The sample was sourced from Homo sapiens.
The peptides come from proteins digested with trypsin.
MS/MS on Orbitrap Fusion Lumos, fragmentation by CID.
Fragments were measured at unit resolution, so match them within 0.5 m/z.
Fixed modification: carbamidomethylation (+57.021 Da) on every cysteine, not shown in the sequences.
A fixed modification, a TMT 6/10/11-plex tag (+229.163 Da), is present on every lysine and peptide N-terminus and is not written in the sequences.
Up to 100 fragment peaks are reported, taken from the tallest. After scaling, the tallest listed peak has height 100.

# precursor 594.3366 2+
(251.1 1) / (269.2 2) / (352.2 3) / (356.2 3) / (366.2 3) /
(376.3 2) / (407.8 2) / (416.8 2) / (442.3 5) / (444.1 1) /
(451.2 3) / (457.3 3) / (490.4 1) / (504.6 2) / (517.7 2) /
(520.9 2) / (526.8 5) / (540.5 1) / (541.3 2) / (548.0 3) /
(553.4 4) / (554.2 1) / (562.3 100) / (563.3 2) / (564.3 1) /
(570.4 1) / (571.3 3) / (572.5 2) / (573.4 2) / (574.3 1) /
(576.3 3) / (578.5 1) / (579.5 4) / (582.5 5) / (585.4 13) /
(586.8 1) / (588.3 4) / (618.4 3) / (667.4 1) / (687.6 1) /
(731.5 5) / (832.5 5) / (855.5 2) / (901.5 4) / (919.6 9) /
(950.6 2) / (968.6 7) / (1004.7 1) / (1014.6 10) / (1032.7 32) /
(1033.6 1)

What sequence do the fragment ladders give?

The precursor, m/z 594.3366 with charge state 2+, has neutral mass 1186.659 Da.

In the y series, reading runs from the C-terminus and begins at water plus a proton (19.018):
y2 269.2: +250.2 = tentatively H + L/I, or S + Y, order unknown
y3 356.2: +87.0 = S
y4 457.3: +101.1 = T
Last y -> MH+ (whole peptide): 730.4 = a gap, left open

b series read N-terminus first; origin at a proton (1.007):
b? 618.4: +617.4 = a gap, left open
b? 731.5: +113.1 = L/I
b? 832.5: +101.0 = T
b? 919.6: +87.1 = S
b? 1032.7: +113.1 = L/I
End of the b ladder to MH+ - H2O: 137.0 = H

Partial sequence: {617.4}LTSLH. I and L are not distinguished.

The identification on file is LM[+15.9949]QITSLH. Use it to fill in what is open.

617.4 = [+229.1629]-LM[+15.9949]Q (calculated 617.341)
Calculated mass 1186.658 Da; observed 1186.659 Da.

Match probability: 99%
What each peak is:
- y2, 269.2
- y3, 356.2
- y4, 457.3
- prec-H2O++, 585.4
- b3, 618.4
- b4, 731.5
- b5, 832.5
- b6-H2O, 901.5
- b6, 919.6
- b7-H2O, 1014.6
- b7, 1032.7
- b7 13C, 1033.6